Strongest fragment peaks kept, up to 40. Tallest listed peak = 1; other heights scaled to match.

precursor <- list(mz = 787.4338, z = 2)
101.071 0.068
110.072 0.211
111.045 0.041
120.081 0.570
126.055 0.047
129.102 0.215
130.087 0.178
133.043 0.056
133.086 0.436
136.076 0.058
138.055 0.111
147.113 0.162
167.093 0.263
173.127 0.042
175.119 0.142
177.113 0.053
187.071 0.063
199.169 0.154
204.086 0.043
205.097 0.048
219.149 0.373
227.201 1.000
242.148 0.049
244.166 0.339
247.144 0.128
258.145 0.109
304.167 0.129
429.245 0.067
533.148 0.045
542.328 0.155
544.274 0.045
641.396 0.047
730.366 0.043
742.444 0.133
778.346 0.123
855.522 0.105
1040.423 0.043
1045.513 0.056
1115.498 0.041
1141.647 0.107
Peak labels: 147.113 (y1), 244.166 (y2), 429.245 (y4), 542.328 (y5), 641.396 (y6), 742.444 (y7), 855.522 (y8), 1141.647 (y11), 247.144 (b2), 304.167 (b3), 129.102 (y1-H2O), 130.087 (y1-NH3), 219.149 (a2), 187.071 (internal GE), 205.097 (internal FG), 242.148 (internal QL), 101.071 (immonium Q), 120.081 (immonium F)
Plausible peptides:
* VFGEGTQLTVLGQPK (very high, 99%)
PTMs: none | Mass error: +1.2 ppm | Bond coverage: 10 of 14 | Measured neutral mass: 1572.853 Da | Specificity: one end was not made by the enzyme | Order not fixed by the main ion series: V1-F2, G5-Q7, G12-Q13

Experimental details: The sample under study is from Canis lupus familiaris. Pooled serum digested with trypsin, optionally ProteoMiner-enriched or SCX-fractionated (100, 200, 400 mM NH4HCO3); iRT peptides added; nanoLC 120 min gradient, Q Exactive Plus DDA Top10. Sample details: material: serum; extract: SCX elution 100 mM NH4HCO3. Proteolytic enzyme: trypsin.